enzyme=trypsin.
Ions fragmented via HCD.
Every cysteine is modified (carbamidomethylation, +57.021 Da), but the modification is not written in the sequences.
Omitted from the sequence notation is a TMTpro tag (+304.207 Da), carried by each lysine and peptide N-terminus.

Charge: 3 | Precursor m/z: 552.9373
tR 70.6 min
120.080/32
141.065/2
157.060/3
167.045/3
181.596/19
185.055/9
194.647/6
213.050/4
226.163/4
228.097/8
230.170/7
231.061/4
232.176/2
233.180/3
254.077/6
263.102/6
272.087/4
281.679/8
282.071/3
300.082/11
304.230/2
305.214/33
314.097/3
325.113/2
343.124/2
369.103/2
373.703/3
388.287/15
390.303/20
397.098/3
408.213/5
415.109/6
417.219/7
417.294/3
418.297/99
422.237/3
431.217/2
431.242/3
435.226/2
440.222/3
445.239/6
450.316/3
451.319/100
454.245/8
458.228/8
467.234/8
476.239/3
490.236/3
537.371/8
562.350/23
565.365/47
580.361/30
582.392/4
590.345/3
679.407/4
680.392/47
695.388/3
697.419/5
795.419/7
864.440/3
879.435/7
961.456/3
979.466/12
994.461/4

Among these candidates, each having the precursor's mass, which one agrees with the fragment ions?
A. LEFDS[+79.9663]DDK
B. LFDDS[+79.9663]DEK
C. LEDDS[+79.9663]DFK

B
Matches among the b and y ions: 3 for A, 8 for B and 3 for C.

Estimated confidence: very high
Ions assigned: 451.319 y1; 226.163 y1(2+); 580.361 y2; 695.388 y3; 418.297 b1; 565.365 b2; 680.392 b3; 795.419 b4; 562.350 y2-18; 281.679 y2-18(2+); 879.435 y5-98; 440.222 y5-98(2+); 994.461 y6-98; 864.440 b5-98; 979.466 b6-98; 390.303 a1; 537.371 a2; 231.061 int(DD); 263.102 int(FD); 120.080 immonium F; 305.214 cleaved tag